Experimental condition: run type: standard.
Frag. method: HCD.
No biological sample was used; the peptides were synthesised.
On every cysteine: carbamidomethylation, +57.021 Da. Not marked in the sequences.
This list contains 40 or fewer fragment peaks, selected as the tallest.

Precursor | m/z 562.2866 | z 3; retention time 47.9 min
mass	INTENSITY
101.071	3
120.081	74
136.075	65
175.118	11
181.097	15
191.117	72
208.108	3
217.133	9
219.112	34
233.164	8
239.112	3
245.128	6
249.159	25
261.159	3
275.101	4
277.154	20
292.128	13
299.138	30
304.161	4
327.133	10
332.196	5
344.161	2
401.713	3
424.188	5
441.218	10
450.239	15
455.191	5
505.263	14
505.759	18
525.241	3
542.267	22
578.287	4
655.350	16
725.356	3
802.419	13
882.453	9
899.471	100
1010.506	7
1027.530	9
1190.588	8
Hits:
1. AFIYYQPFLTHER | firm
Elemental formula: C82H113N19O20 | Bond coverage: 11 of 12
Peak labels:
* 101.071 = imm(Q)
* 120.081 = imm(F)
* 136.075 = imm(Y)
* 175.118 = y1
* 191.117 = a2
* 217.133 = int(PF-CO)
* 219.112 = b2
* 233.164 = int(FI-CO)
* 239.112 = int(TH)
* 245.128 = int(PF)
* 249.159 = int(IY-CO)
* 261.159 = int(FI)
* 277.154 = int(IY)
* 292.128 = int(YQ)
* 299.138 = int(YY-CO)
* 304.161 = y2
* 327.133 = int(YY)
* 332.196 = b3
* 401.713 = y6(2+)
* 424.188 = y3-NH3
* 441.218 = y3
* 450.239 = y7(2+)
* 455.191 = int(YYQ)
* 505.263 = y8-H2O(2+)
* 505.759 = y8-NH3(2+)
* 525.241 = y4-NH3
* 542.267 = y4
* 655.350 = y5
* 725.356 = y11-NH3(2+)
* 802.419 = y6
* 882.453 = y7-NH3
* 899.471 = y7
* 1010.506 = y8-NH3
* 1027.530 = y8
* 1190.588 = y9